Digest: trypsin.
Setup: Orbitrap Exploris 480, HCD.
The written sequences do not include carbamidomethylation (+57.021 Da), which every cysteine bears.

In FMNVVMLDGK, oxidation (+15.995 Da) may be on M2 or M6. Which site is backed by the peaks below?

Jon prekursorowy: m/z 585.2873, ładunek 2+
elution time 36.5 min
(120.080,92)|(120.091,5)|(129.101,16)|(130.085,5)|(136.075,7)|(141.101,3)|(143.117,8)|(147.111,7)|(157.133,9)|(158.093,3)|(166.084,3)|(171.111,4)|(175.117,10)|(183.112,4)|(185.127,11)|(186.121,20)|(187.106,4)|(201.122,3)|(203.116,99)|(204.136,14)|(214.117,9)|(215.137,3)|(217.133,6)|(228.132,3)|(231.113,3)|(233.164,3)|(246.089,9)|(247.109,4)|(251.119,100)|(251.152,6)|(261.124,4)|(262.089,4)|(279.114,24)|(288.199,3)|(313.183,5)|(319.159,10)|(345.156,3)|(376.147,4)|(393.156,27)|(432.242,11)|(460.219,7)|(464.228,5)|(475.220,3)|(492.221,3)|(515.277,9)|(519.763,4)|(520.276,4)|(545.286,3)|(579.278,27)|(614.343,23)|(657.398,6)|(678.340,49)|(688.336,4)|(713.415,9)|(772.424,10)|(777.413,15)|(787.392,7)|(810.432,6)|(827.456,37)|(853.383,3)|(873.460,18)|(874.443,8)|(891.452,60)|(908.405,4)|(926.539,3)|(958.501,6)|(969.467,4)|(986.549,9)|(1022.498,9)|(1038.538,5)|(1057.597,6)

A fit to b3 at 393.156, y6 at 678.340 and y8 at 891.452 is obtained with M6 and not with M2. M6 is the site: FMNVVM(ox)LDGK.

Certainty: very strong, 99%
Annotation:
120.080 → imm. F
129.101 → y1-H2O
130.085 → y1-NH3
147.111 → y1
186.121 → y2-H2O
187.106 → y2-NH3
214.117 → int(NV)
246.089 → int(MN)
247.109 → int(VM(ox))
251.119 → a2
261.124 → int(M(ox)L)
279.114 → b2
313.183 → int(NVV)
319.159 → y3
345.156 → int(MNV)
393.156 → b3
432.242 → y4
460.219 → int(NVVM(ox))
464.228 → a4
475.220 → int(VM(ox)LD)
492.221 → b4
515.277 → y5-CH4SO
579.278 → y5
614.343 → y6-CH4SO
678.340 → y6
713.415 → y7-CH4SO
777.413 → y7
827.456 → y8-CH4SO
891.452 → y8
958.501 → y9-CH4SO
1022.498 → y9